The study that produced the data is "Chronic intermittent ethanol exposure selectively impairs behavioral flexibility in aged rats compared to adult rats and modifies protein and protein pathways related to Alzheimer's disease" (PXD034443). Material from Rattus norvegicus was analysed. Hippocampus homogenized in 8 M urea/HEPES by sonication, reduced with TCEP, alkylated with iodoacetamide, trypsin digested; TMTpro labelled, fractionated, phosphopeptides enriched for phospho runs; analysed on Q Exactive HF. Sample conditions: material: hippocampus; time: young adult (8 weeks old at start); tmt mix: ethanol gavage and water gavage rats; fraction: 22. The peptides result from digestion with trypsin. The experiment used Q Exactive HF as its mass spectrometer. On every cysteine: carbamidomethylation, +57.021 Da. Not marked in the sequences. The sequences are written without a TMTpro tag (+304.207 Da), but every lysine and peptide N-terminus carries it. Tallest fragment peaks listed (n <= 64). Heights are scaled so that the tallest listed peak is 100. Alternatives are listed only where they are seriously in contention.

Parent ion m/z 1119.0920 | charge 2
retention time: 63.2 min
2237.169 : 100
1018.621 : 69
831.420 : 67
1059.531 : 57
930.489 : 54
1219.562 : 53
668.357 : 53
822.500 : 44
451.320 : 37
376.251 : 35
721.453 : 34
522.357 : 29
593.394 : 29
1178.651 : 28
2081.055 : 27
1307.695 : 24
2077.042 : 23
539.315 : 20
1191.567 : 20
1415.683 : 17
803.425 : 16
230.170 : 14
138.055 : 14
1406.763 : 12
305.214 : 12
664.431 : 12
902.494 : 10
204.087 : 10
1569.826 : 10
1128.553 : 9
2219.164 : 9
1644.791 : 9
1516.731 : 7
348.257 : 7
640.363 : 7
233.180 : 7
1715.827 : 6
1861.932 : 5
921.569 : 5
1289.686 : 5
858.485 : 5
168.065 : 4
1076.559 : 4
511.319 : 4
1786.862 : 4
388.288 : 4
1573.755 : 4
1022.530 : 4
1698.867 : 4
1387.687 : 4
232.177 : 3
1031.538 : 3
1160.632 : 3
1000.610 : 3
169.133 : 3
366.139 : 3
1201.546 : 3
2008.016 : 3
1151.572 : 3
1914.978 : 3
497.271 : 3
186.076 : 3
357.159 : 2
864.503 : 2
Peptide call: AYEYVECPVTGAAAK [firm, 99%]
Modifications: only the fixed ones
Mass error: -0.0 ppm
Cleavages seen: 14 of 14
From protein: Holocytochrome c-type synthase (Hccs, D3ZL85)
Protein's organism: Rattus norvegicus
Stretches of unproven order: none
Marked peaks:
2237.169 prec+
1018.621 y8+
831.420 b4+
1059.531 b6+
930.489 b5+
1219.562 b7+
668.357 b3+
822.500 y6+
451.320 y1+
376.251 b1+
721.453 y5+
522.357 y2+
593.394 y3+
1178.651 y9+
1307.695 y10+
539.315 b2+
1191.567 a7+
1415.683 b9+
803.425 a4+
1406.763 y11+
305.214 intact tag
664.431 y4+
902.494 a5+
1569.826 y12+
1644.791 b12+
1516.731 b10+
348.257 a1+
640.363 a3+
1715.827 b13+
1861.932 y14+
921.569 y7+
1289.686 y10-H2O+
511.319 a2+
1786.862 b14+
1573.755 b11+
1698.867 y13+
1387.687 a9+
1031.538 a6+
1160.632 y9-H2O+
1000.610 y8-H2O+
1201.546 b7-H2O+
497.271 int(PVTGAA)
357.159 int(CPV)